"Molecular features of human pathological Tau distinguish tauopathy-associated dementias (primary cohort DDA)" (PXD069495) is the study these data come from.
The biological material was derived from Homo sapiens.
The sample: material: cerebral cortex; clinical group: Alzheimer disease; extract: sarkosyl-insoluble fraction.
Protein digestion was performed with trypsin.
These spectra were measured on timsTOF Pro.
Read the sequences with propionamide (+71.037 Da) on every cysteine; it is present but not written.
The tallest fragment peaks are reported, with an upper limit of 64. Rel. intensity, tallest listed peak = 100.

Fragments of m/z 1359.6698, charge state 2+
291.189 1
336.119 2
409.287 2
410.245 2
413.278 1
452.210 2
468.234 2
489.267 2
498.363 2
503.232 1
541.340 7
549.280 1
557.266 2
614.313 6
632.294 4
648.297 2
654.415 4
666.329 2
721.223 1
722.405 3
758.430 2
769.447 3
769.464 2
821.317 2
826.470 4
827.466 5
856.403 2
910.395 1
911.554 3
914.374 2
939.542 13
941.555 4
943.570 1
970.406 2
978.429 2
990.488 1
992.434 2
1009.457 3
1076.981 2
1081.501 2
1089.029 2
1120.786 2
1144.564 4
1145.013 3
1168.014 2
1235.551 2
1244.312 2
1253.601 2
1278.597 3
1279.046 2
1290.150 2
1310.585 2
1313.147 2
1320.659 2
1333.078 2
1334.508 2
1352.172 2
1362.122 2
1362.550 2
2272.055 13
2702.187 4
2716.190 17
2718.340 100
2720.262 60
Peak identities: 1253.601 -> y22++, 413.278 -> b4, 541.340 -> b5, 654.415 -> b6, 769.447 -> b7, 826.470 -> b8, 939.542 -> b9, 1145.013 -> y20-NH3++, 911.554 -> a9, 2718.340 -> precursor
Possible peptides:
1. VILSQLDGIPCSDYINASYIDGYK (very likely)
Molecular formula: C122H188N28O40S; Calculated monoisotopic mass: 2717.3258 Da; Precursor mass error: -0.3 ppm; Intensity explained: 41%; Cleavages seen: 7 of 23; Taxon: Homo sapiens; Neutral mass: 2717.325 Da; Stretches of unproven order: V1-I2, L3-S4, P10-K24